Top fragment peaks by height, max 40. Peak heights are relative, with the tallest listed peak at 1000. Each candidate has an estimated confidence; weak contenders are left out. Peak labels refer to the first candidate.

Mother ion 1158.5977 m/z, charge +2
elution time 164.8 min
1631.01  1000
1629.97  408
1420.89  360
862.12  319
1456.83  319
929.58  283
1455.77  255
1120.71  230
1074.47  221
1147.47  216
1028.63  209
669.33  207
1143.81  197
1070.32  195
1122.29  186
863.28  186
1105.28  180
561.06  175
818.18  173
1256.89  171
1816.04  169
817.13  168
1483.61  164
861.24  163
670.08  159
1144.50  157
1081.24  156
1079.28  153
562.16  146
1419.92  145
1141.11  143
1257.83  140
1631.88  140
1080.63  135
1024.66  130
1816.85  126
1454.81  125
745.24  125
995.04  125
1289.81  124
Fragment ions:
b7-H2O: 669.33
y9: 929.58
y10: 1028.63
y11: 1143.81
y12: 1256.89
y12+i: 1257.83
y13: 1419.92
y15: 1629.97
y17: 1816.04
y17+i: 1816.85
Ranked matches:
1. EQGSVGEPLYLDVLAALSQNGR | 90%
Modifications: none; Share of listed intensity explained: 25%; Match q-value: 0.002; Measured neutral mass: 2315.181 Da; Residues whose order the peaks leave open: E1-V5, G6-E7, P8-L9, L14-R22

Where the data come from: This one is from Paratrimastix pyriformis. Digestion of the proteins employed trypsin. The peptide ions were fragmented by CID; the mass spectrometer was Orbitrap Fusion. Fragments were measured at unit resolution, so match them within 0.5 m/z.